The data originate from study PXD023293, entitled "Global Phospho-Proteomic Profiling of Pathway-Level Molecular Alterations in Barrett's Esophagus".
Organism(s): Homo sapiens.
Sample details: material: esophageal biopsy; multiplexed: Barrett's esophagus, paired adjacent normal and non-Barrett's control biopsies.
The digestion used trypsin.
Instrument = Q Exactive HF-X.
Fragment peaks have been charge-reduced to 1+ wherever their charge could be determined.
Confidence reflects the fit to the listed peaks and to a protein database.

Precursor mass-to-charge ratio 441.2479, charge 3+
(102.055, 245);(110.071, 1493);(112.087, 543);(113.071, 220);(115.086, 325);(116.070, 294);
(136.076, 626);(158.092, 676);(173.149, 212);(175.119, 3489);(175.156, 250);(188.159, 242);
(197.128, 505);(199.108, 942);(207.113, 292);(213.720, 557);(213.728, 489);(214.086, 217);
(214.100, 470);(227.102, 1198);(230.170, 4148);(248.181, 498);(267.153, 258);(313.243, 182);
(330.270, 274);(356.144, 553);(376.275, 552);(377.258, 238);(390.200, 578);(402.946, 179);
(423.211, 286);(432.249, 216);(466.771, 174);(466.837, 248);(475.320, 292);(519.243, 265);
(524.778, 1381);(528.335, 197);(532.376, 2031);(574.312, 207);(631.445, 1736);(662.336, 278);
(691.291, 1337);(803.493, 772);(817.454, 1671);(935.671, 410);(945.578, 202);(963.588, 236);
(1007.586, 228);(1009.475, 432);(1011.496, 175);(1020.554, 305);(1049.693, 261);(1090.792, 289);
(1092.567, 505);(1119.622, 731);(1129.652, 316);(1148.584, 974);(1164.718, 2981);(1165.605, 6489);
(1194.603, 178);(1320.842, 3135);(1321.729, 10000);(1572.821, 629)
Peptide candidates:
#1 [+229.1629]-C[+57.0215]EGDK[+229.1629]VR (prob. 95%)
Mods: a TMT 6/10/11-plex tag on the N-terminus, carbamidomethylation on C1 and a TMT 6/10/11-plex tag on K5; Chemical formula: C49[13C]8H98N14[15N]2O17S; Error: -0.5 ppm; Share of listed intensity explained: 42%; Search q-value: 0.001; Precursor neutral mass: 1320.722 Da
Peaks accounted for: 175.119 is y1, 631.445 is y3, 803.493 is y5, 466.771 is y6++, 390.200 is b1, 519.243 is b2, 691.291 is b4, 524.778 is b5++, 574.312 is b6++, 158.092 is y1-NH3, 1321.729 is p, 102.055 is imm E, 112.087 is imm R-NH3, 230.170 is cleaved tag